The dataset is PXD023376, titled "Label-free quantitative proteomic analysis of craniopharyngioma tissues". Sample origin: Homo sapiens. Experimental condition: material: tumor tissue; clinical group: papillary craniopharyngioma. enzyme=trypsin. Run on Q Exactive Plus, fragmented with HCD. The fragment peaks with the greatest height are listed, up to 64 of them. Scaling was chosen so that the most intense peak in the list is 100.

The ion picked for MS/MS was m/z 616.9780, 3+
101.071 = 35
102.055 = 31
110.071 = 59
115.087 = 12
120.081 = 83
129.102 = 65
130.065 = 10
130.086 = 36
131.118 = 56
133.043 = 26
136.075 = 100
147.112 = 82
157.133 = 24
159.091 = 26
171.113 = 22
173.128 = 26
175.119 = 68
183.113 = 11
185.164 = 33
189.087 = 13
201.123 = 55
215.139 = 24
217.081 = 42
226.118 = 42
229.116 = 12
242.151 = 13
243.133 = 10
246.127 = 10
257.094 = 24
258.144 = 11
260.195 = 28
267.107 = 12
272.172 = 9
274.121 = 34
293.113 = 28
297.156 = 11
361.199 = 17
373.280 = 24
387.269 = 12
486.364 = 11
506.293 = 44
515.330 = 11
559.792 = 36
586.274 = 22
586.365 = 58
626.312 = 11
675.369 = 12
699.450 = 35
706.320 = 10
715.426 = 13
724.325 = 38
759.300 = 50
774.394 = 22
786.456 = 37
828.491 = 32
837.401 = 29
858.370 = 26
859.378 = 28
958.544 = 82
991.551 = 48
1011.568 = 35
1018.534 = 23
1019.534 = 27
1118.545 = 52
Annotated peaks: 136.075 immonium Y, 175.119 y1, 110.071 immonium H, 586.365 y5, 759.300 b7, 991.551 y8, 101.071 a2, 699.450 y6, 828.491 y7, 102.055 immonium E, 859.378 b8 iso1, 858.370 b8, 387.269 y3, 515.330 y4
Candidates:
1. GAHYSNEVYELAQVLR - confident, 99%
Chemical formula: C82H125N23O26 | Backbone bonds with an ion: 8 of 15 | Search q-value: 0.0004 | Organism: Homo sapiens | Order taken from the database: G1-E7, V14-L15